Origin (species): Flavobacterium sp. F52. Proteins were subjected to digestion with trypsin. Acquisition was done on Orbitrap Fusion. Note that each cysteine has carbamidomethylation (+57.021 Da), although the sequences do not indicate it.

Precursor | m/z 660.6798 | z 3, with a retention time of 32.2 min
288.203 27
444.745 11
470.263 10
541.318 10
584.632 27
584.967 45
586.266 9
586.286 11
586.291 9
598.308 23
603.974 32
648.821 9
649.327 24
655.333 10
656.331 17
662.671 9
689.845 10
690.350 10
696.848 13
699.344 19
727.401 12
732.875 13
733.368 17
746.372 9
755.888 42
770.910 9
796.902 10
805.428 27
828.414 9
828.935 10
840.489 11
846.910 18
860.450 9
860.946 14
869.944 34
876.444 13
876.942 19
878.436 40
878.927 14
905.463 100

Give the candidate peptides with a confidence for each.
GIAEVITHHYTQNIDLR
Estimated confidence: secure
Lower-ranked matches: nothing close

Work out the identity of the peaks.
288.203 = y2, 648.821 = y10^2, 699.344 = y11^2, 755.888 = y12^2, 805.428 = y13^2, 869.944 = y14^2, 905.463 = y15^2, 603.974 = y15^3, 470.263 = b5, 732.875 = b13^2, 846.910 = b15^2, 690.350 = y11-H2O^2, 796.902 = y13-NH3^2, 860.946 = y14-H2O^2